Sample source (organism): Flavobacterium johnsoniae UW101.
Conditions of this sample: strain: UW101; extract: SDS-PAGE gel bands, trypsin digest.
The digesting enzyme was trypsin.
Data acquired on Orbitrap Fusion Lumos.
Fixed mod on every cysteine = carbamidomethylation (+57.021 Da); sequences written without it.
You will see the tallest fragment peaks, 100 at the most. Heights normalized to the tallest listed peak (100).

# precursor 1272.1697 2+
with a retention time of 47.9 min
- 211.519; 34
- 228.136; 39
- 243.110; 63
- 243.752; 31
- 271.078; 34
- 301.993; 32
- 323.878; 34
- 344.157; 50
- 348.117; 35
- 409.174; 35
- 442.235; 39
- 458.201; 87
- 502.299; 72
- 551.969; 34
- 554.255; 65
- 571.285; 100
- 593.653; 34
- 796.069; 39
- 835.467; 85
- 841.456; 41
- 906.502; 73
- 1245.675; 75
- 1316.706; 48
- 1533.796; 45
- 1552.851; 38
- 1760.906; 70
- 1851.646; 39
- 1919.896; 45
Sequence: TNQNIVLDLTDAPLEASFVNQIK (0.90)
PTMs: none
Calculated mass: 2542.3279 Da
Intensity explained: 58%
Cleavages seen: 9 of 22
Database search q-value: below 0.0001
Source protein: Peptidase S8 and S53, subtilisin, kexin, sedolisin (Fjoh_2389, A5FHB0)
Location: 52-74
Neutral mass: 2542.325 Da
Fragment assignments:
y4+: 502.299
y7+: 835.467
y8+: 906.502
y11+: 1245.675
y12+: 1316.706
y16+: 1760.906
b3+: 344.157
b4+: 458.201
b5+: 571.285
b5-NH3+: 554.255
internal NI: 228.136
internal NQ: 243.110